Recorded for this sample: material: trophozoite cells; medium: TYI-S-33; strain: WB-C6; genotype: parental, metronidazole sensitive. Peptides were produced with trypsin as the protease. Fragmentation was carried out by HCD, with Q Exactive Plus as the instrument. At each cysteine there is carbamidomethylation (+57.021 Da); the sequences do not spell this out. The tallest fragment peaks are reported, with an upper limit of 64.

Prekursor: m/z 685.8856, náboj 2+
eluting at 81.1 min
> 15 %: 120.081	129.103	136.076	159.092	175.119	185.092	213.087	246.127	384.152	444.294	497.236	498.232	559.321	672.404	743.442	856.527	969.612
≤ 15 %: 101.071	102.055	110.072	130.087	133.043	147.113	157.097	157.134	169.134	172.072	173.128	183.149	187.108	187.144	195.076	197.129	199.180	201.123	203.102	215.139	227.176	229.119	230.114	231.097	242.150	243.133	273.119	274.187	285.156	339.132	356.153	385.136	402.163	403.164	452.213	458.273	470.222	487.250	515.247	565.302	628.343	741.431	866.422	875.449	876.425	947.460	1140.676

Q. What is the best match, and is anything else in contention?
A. ETGNLLALDAVVR (high)

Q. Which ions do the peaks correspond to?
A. 743.442 (y7), 856.527 (y8), 497.236 (b5-H2O), 672.404 (y6), 444.294 (y4), 384.152 (b4-H2O), 559.321 (y5), 175.119 (y1), 969.612 (y9), 213.087 (b2-H2O), 102.055 (a1), 172.072 (GN internal), 201.123 (LD-CO internal), 1140.676 (y11), 203.102 (a2), 285.156 (GNL internal), 487.250 (a5), 199.180 (LL-CO internal), 273.119 (TGN internal), 385.136 (b4-NH3), 515.247 (b5), 402.163 (b4), 229.119 (LD internal), 231.097 (b2), 227.176 (LL internal), 274.187 (y2)

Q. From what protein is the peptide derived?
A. Acyl-CoA synthetase (GL50803_0016667, A8B4I3, Giardia intestinalis), residues 262 to 274.

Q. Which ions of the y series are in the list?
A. y1, y2, y4, y5, y6, y7, y8, y9 and y11.

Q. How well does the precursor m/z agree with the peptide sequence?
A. The m/z should be 685.8855 in theory, so the error is +0.1 ppm.